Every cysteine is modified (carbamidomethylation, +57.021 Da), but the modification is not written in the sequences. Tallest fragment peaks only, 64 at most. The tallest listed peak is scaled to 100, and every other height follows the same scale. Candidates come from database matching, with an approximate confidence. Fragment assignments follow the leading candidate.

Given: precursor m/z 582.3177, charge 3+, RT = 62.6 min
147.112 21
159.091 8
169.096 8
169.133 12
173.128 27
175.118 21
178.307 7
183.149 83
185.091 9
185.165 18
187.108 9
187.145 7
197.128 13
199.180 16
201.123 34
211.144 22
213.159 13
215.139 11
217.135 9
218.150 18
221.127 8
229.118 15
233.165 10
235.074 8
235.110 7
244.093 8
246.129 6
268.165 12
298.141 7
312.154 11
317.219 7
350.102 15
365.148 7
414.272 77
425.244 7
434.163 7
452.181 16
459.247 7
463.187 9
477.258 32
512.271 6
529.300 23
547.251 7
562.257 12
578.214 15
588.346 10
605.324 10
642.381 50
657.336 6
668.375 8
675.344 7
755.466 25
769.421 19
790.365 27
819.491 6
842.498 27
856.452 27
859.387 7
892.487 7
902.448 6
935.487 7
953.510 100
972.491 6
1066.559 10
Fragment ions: 147.11 y1, 185.17 a2, 201.12 y2-NH3, 213.16 b2, 218.15 y2, 268.17 int. PVA, 312.15 int. DPV, 317.22 y3, 350.10 int. SM[Oxidation]D, 414.27 y4, 463.19 int. LSM[Oxidation]D, 512.27 y5-NH3, 529.30 y5, 562.26 b5, 642.38 y6, 675.34 b6, 755.47 y7, 790.37 b7, 842.50 y8
Sequence: VLSM[Oxidation]DIDLSLLDPVAK - 99%
Elemental formula: C77H133N17O26S | Monoisotopic mass: 1743.9328 Da | Share of listed intensity explained: 39% | Bonds covered: 12 of 15 | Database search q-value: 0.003 | Residues whose order the peaks leave open: V1-L2, S3-D5

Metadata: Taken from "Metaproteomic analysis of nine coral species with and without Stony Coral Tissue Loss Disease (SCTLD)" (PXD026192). Protein digestion was performed with trypsin. Measurements were performed with Orbitrap Fusion Lumos as the instrument.